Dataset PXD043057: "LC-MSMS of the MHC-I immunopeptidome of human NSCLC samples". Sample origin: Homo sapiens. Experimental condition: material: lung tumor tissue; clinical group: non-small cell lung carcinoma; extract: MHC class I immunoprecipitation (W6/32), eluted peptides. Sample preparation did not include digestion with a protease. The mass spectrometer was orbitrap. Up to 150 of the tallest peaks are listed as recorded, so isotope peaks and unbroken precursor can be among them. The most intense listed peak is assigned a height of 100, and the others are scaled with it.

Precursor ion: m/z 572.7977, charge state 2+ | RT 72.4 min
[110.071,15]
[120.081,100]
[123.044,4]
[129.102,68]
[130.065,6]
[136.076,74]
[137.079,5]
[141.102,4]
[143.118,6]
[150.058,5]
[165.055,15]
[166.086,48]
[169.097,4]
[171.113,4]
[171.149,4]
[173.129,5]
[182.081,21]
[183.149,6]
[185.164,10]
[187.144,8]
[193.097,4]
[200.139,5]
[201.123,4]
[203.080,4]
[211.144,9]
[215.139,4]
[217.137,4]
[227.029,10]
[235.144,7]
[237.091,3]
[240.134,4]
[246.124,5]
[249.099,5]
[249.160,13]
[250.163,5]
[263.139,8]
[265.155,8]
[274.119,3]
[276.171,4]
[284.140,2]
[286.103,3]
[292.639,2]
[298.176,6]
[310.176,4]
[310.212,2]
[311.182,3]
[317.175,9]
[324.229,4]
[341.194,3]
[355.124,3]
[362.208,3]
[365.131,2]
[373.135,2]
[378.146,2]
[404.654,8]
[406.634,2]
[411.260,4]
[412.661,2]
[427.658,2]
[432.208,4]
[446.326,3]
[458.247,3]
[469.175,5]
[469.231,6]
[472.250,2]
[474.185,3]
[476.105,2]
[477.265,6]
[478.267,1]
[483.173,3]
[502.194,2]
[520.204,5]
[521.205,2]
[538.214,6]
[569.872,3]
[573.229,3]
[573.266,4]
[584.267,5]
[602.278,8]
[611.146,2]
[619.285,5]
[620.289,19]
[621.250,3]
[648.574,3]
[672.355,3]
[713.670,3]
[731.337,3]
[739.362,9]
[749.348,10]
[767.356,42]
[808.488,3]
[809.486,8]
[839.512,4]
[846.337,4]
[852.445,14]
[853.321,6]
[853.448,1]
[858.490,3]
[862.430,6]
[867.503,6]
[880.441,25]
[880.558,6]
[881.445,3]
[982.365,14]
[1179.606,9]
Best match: KTSDSTFLVF
Certainty: 0.99
Close rivals: nothing close
PTMs: none | Molecular formula: C53H81N11O17 | Calculated mass: 1143.5812 Da | Mass error: -0.3 ppm | Share of listed intensity explained: 34% | Bond coverage: 5 of 9
Peak labels:
120.081	immonium F
166.086	y1
265.155	y2
362.208	int. TFL
432.208	b4
602.278	b6-H2O
620.289	b6
739.362	a7
749.348	b7-H2O
767.356	b7
852.445	a8
853.448	a8 M+1
862.430	b8-H2O
880.441	b8
881.445	b8 M+1